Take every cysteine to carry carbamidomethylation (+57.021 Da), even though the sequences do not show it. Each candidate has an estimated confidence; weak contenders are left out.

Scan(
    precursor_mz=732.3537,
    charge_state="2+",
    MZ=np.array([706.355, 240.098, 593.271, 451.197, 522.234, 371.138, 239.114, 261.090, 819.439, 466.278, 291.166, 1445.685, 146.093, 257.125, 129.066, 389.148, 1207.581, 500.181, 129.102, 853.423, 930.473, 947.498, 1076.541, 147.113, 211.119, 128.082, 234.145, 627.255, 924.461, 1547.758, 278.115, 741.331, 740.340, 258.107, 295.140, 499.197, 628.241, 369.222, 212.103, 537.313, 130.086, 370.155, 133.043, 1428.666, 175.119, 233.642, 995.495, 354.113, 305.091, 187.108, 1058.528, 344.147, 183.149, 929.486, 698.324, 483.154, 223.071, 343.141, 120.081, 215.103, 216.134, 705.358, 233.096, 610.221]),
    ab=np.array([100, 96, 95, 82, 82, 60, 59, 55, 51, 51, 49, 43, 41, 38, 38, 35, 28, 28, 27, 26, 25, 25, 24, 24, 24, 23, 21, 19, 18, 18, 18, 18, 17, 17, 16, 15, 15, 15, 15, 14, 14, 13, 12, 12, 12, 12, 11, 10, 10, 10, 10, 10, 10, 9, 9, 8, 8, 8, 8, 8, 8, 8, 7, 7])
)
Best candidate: QQMEQILAACGSK
Posterior probability: 0.99
Modified residues: only the fixed ones | Chemical formula: C59H102N18O21S2 | Precursor mass error: +1.4 ppm | Share of listed intensity explained: 73% | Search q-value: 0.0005 | Measured neutral mass: 1462.693 Da | Residues the ladder does not order: none
Fragment matches: 129.102 y1-18 | 130.086 y1-17 | 133.043 immonium C(cam) | 147.113 y1 | 216.134 y2-18 | 233.096 internal ME-28 | 234.145 y2 | 239.114 b2-18 | 240.098 b2-17 | 257.125 b2 | 258.107 internal EQ | 261.090 internal ME | 291.166 y3 | 305.091 internal CGS | 370.155 b3-18 | 371.138 b3-17 | 389.148 internal QME | 451.197 y4 | 499.197 b4-18 | 500.181 b4-17 | 522.234 y5 | 593.271 y6 | 627.255 b5-18 | 628.241 b5-17 | 706.355 y7 | 740.340 b6-18 | 741.331 b6-17 | 819.439 y8 | 853.423 b7-18 | 924.461 b8-18 | 929.486 y9-18 | 930.473 y9-17 | 947.498 y9 | 995.495 b9-18 | 1058.528 y10-18 | 1076.541 y10 | 1207.581 y11

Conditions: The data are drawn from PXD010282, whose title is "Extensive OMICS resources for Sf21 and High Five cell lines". The study's record names Spodoptera frugiperda and Trichoplusia ni. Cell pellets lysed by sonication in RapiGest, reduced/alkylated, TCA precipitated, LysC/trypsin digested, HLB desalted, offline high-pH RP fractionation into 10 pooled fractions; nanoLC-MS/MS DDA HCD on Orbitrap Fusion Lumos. The sample: strain: Sf21; material: cells; extract: tryptic peptides, high pH reversed-phase prefractionated; method: MaxQuant Andromeda peak list, HCD FTMS. The peptides come from proteins digested with trypsin. Multiply charged fragments may be listed at their singly charged m/z, since the data were charge-deconvoluted.